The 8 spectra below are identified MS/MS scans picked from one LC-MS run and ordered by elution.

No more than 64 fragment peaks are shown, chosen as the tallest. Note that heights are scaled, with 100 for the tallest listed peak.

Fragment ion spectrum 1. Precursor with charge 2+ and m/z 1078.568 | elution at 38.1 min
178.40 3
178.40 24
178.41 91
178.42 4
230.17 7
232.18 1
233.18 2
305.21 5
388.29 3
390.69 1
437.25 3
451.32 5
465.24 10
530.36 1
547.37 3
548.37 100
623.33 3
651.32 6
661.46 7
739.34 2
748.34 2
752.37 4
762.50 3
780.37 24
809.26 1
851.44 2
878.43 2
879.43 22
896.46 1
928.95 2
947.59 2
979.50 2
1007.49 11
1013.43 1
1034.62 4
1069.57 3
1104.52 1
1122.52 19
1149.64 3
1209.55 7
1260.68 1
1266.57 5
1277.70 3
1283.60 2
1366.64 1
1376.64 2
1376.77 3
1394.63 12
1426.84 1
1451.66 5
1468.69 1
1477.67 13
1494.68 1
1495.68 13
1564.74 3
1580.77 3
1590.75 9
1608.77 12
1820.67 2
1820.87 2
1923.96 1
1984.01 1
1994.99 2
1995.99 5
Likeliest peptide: (+304.21)-C(+57.02)WEVQDSGQTIPK(+304.21)
Match confidence: very high
Mods: a TMTpro tag on the N-terminus, carbamidomethylation on C1 and a TMTpro tag on K13; Source protein: mRNA export factor RAE1 (RAE1, P78406); Protein positions: 68-80; Neutral mass: 2155.121 Da
Matched peaks:
| m/z | ion |
|---|---|
| 451.32 | y1 |
| 548.37 | y2 |
| 661.46 | y3 |
| 762.50 | y4 |
| 947.59 | y6 |
| 1034.62 | y7 |
| 1149.64 | y8 |
| 1277.70 | y9 |
| 1376.77 | y10 |
| 465.24 | b1 |
| 651.32 | b2 |
| 780.37 | b3 |
| 879.43 | b4 |
| 1007.49 | b5 |
| 1122.52 | b6 |
| 1209.55 | b7 |
| 1266.57 | b8 |
| 1394.63 | b9 |
| 1495.68 | b10 |
| 1608.77 | b11 |
| 530.36 | y2-18 |
| 1260.68 | y9-17 |
| 1104.52 | b6-18 |
| 1477.67 | b10-18 |
| 1590.75 | b11-18 |
| 437.25 | a1 |
| 623.33 | a2 |
| 752.37 | a3 |
| 851.44 | a4 |
| 979.50 | a5 |
| 1366.64 | a9 |
| 1580.77 | a11 |
| 1069.57 | precursor-18^2+ |
| 305.21 | cleaved tag |

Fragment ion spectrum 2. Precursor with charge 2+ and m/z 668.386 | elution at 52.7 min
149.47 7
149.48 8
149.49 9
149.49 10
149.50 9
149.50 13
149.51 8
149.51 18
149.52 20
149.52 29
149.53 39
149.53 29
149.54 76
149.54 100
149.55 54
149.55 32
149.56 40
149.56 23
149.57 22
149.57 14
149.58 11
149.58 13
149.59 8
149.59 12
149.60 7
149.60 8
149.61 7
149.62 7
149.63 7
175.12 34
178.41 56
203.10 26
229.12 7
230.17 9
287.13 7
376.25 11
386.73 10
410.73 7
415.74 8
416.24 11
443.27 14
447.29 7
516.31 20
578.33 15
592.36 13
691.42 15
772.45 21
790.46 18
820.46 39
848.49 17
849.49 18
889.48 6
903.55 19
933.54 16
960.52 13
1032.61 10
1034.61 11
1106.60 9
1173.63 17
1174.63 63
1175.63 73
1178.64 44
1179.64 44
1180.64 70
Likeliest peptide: (+304.21)-AAMIELVER
Match confidence: high
Mods: a TMTpro tag on the N-terminus; Source protein: Tripartite motif-containing protein 44 (TRIM44, Q96DX7); Protein positions: 232-240; Neutral mass: 1334.757 Da
Matched peaks:
| m/z | ion |
|---|---|
| 175.12 | y1 |
| 516.31 | y4 |
| 889.48 | y7 |
| 960.52 | y8 |
| 376.25 | b1 |
| 447.29 | b2 |
| 578.33 | b3 |
| 691.42 | b4 |
| 820.46 | b5 |
| 933.54 | b6 |
| 1032.61 | b7 |
| 287.13 | y2-17 |

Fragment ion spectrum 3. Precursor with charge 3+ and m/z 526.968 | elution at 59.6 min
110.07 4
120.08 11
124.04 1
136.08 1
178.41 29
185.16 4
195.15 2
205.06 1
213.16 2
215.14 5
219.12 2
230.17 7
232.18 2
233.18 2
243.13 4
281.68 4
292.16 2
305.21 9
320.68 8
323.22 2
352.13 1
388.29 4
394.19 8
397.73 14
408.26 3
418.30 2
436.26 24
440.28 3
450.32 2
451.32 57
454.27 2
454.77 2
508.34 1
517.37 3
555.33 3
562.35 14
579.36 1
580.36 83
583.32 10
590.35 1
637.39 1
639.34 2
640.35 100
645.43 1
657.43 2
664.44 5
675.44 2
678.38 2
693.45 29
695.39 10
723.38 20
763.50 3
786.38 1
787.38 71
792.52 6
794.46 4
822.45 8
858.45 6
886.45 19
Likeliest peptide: (+304.21)-MFGM(+15.99)VLEK(+304.21)
Match confidence: very high
Mods: a TMTpro tag on the N-terminus, oxidation on M4 and a TMTpro tag on K8; Source protein: Exportin-2 (CSE1L, P55060); Protein positions: 817-824; Neutral mass: 1577.882 Da
Matched peaks:
| m/z | ion |
|---|---|
| 451.32 | y1 |
| 580.36 | y2 |
| 693.45 | y3 |
| 792.52 | y4 |
| 436.26 | b1 |
| 583.32 | b2 |
| 640.35 | b3 |
| 787.38 | b4 |
| 886.45 | b5 |
| 562.35 | y2-18 |
| 281.68 | y2-18^2+ |
| 675.44 | y3-18 |
| 723.38 | b4-64 |
| 822.45 | b5-64 |
| 408.26 | a1 |
| 555.33 | a2 |
| 858.45 | a5 |
| 185.16 | int VL-28 |
| 205.06 | int GM(+15.99) |
| 213.16 | int VL |
| 215.14 | int LE-28 |
| 243.13 | int LE |
| 352.13 | int FGM(+15.99) |
| 120.08 | Imm-F |
| 305.21 | cleaved tag |

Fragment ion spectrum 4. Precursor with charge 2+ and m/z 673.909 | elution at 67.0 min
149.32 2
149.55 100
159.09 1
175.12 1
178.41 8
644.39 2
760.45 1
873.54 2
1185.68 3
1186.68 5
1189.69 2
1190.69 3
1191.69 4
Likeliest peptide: (+304.21)-AVVEGLWLR
Match confidence: high
Mods: a TMTpro tag on the N-terminus; Source protein: Sodium-coupled neutral amino acid transporter 7 (SLC38A7, Q9NVC3); Protein positions: 345-353; Neutral mass: 1345.803 Da
Matched peaks:
| m/z | ion |
|---|---|
| 175.12 | y1 |
| 644.39 | y5 |
| 760.45 | b5 |
| 873.54 | b6 |
| 159.09 | Imm-W |

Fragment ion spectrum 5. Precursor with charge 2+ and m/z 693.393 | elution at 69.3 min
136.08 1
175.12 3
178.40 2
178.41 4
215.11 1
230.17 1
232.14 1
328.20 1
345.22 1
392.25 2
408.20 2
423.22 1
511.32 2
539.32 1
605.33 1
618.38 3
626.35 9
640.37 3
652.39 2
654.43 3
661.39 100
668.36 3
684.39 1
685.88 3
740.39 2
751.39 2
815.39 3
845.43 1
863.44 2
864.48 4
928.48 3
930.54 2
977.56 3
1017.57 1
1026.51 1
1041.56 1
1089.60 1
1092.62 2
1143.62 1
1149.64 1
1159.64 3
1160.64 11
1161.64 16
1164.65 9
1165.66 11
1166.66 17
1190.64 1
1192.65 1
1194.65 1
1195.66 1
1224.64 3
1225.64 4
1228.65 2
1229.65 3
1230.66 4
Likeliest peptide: (+304.21)-SFEM(+15.99)LILGR
Match confidence: high
Mods: a TMTpro tag on the N-terminus and oxidation on M4; Source protein: Solute carrier family 2, facilitated glucose transporter member 1 (SLC2A1, P11166); Protein positions: 118-126; Neutral mass: 1384.771 Da
Matched peaks:
| m/z | ion |
|---|---|
| 175.12 | y1 |
| 232.14 | y2 |
| 345.22 | y3 |
| 392.25 | b1 |
| 539.32 | b2 |
| 668.36 | b3 |
| 815.39 | b4 |
| 928.48 | b5 |
| 1041.56 | b6 |
| 215.11 | y2-17 |
| 328.20 | y3-17 |
| 654.43 | y6-64 |
| 930.54 | y8-64 |
| 751.39 | b4-64 |
| 864.48 | b5-64 |
| 977.56 | b6-64 |
| 511.32 | a2 |
| 640.37 | a3 |
| 661.39 | precursor-64^2+ |
| 684.39 | precursor-18^2+ |

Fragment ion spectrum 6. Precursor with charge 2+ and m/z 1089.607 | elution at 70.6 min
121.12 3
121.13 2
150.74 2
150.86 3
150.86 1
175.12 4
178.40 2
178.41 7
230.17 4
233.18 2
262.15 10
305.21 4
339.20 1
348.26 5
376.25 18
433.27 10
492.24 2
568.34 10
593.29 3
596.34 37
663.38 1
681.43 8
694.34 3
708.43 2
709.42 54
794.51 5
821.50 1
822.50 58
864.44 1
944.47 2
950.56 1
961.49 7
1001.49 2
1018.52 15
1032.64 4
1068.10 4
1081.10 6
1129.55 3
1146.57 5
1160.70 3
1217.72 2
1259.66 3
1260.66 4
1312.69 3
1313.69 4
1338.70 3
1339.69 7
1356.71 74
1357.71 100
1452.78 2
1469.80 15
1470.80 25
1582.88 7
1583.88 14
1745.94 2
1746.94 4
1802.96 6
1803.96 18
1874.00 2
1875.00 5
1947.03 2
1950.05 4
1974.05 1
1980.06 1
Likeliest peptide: (+304.21)-AGYIIPLQGPGLTTTESR
Match confidence: very high
Mods: a TMTpro tag on the N-terminus; Source protein: Lysosomal alpha-glucosidase (GAA, P10253); Protein positions: 820-837; Neutral mass: 2177.199 Da
Matched peaks:
| m/z | ion |
|---|---|
| 175.12 | y1 |
| 262.15 | y2 |
| 492.24 | y4 |
| 593.29 | y5 |
| 694.34 | y6 |
| 864.44 | y8 |
| 961.49 | y9 |
| 1018.52 | y10 |
| 1146.57 | y11 |
| 1259.66 | y12 |
| 1356.71 | y13 |
| 1469.80 | y14 |
| 1582.88 | y15 |
| 1745.94 | y16 |
| 1802.96 | y17 |
| 376.25 | b1 |
| 433.27 | b2 |
| 596.34 | b3 |
| 709.42 | b4 |
| 822.50 | b5 |
| 1032.64 | b7 |
| 1160.70 | b8 |
| 1217.72 | b9 |
| 944.47 | y9-17 |
| 1001.49 | y10-17 |
| 1129.55 | y11-17 |
| 1338.70 | y13-18 |
| 1339.69 | y13-17 |
| 1452.78 | y14-17 |
| 348.26 | a1 |
| 568.34 | a3 |
| 681.43 | a4 |
| 794.51 | a5 |
| 1081.10 | precursor-17^2+ |
| 339.20 | int PLQ |
| 305.21 | cleaved tag |
| 1260.66 | y12 M+1 |
| 1357.71 | y13 M+1 |
| 1470.80 | y14 M+1 |

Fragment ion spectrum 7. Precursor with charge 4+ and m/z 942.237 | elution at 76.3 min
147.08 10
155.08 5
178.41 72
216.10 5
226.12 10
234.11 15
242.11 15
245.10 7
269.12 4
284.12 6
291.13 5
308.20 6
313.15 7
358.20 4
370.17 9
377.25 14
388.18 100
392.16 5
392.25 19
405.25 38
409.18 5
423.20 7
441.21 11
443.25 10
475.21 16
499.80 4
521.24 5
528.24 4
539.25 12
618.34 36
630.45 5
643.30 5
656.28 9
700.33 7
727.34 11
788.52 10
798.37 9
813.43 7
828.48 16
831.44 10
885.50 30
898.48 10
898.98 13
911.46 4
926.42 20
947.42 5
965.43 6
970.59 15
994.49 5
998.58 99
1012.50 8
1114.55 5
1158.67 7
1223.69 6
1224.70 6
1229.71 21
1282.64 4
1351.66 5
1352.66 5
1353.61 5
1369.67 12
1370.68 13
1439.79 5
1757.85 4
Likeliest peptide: (+304.21)-SPEPLGLPQSQSAQALTPPPIPNGSAPEGPASPGSQ
Match confidence: high
Mods: a TMTpro tag on the N-terminus; Source protein: Serine/threonine-protein phosphatase 6 regulatory subunit 1 (PPP6R1, Q9UPN7); Protein positions: 846-881; Neutral mass: 3764.919 Da
Matched peaks:
| m/z | ion |
|---|---|
| 147.08 | y1 |
| 234.11 | y2 |
| 291.13 | y3 |
| 388.18 | y4 |
| 475.21 | y5 |
| 643.30 | y7 |
| 700.33 | y8 |
| 926.42 | y10 |
| 392.25 | b1 |
| 618.34 | b3 |
| 828.48 | b5 |
| 885.50 | b6 |
| 998.58 | b7 |
| 1223.69 | b9 |
| 216.10 | y2-18 |
| 370.17 | y4-18 |
| 528.24 | y6-18 |
| 970.59 | a7 |
| 155.08 | int GP |
| 226.12 | int PQ |
| 242.11 | int SPG |
| 269.12 | int PNG |
| 284.12 | int PEG |
| 308.20 | int PPI |
| 313.15 | int PQS |
| 405.25 | int PPPI |
| 441.21 | int PQSQ |
| 539.25 | int PEGPAS |
| 1224.70 | b9 M+1 |

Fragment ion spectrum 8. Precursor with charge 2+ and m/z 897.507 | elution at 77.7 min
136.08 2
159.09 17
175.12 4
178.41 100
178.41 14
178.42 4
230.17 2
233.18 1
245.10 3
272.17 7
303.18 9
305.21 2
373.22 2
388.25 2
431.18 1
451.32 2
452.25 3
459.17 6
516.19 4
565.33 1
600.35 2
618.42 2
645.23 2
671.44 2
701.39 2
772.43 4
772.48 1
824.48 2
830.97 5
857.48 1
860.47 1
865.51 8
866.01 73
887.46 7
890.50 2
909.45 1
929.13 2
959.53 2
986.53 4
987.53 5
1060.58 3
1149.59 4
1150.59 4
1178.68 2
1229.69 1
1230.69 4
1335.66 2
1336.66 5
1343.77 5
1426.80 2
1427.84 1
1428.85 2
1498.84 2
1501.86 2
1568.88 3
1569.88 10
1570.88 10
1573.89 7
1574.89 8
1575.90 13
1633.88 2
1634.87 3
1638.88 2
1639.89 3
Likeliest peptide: (+304.21)-M(+15.99)LGLTVSLIQDAGR
Match confidence: high
Mods: a TMTpro tag on the N-terminus and oxidation on M1; Source protein: Peptidyl-tRNA hydrolase 2, mitochondrial (PTRH2, Q9Y3E5); Protein positions: 135-148; Neutral mass: 1792.999 Da
Matched peaks:
| m/z | ion |
|---|---|
| 175.12 | y1 |
| 303.18 | y3 |
| 772.43 | y7 |
| 1229.69 | y12 |
| 452.25 | b1 |
| 565.33 | b2 |
| 671.44 | b4-64 |
| 772.48 | b5-64 |
| 1427.84 | b11-64 |
| 865.51 | precursor-64^2+ |
| 305.21 | cleaved tag |
| 1428.85 | b11-64 M+1 |

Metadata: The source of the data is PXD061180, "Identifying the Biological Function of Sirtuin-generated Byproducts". Species of origin: Homo sapiens. Conditions of this sample: strain: HCT116; material: cell lysate; extract: soluble fraction after 48-58 °C heat gradient; multiplexed treatments: water control, O-acetyl-ADP-ribose, ADP-ribose, nicotinamide, NAD, AMP (1 mM each). The sample was digested using trypsin. Peptides were fragmented with HCD and the spectra were recorded on Orbitrap Fusion Lumos.